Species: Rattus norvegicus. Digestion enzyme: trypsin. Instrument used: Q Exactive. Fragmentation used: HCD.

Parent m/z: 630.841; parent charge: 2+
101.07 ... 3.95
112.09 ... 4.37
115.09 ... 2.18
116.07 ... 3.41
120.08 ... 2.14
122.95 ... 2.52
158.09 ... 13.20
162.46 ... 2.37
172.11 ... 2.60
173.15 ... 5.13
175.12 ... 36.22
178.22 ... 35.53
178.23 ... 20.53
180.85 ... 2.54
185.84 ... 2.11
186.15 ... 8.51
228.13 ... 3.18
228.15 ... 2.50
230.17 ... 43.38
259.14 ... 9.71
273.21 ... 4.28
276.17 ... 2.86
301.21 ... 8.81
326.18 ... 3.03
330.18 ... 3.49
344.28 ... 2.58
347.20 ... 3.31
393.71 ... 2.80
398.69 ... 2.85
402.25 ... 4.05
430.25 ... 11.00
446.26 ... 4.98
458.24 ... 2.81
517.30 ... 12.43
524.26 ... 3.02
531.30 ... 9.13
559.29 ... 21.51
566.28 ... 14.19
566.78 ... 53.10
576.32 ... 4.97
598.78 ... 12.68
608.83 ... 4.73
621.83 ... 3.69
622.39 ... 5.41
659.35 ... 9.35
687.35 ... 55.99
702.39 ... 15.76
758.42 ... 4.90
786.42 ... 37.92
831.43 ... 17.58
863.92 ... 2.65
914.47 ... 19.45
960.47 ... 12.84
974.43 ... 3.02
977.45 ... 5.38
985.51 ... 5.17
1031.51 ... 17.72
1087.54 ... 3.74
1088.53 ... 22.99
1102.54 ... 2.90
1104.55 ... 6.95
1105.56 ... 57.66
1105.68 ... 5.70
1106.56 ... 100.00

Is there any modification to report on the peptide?
Yes, the peptide bears a TMT 6/10/11-plex tag on the N-terminus.

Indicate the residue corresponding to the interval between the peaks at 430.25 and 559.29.
The gap comes to 129.04. The residue that fits is glutamate (E), residue mass 129.04.

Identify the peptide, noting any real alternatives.
[TMT6plex]-AEEQVQATR
Match confidence: very strong
Competing matches: nothing close

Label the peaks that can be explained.
- 687.35: b4
- 230.17: cleaved tag
- 786.42: b5
- 175.12: y1
- 559.29: b3
- 914.47: b6
- 831.43: y7
- 702.39: y6
- 158.09: y1-NH3
- 960.47: y8
- 430.25: b2
- 259.14: y2-NH3
- 659.35: a4
- 531.30: a3
- 301.21: b1
- 985.51: b7
- 758.42: a5
- 112.09: immonium R-NH3
- 273.21: a1
- 402.25: a2
- 101.07: immonium Q
- 621.83: precursor-H2O(2+)
- 330.18: y3-NH3
- 347.20: y3
- 276.17: y2
- 458.24: y4-NH3

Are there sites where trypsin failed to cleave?
No site was missed.

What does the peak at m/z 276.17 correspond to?
The annotation at m/z 276.17 is y2, which stands for the last 2 residues (TR), charge 1+.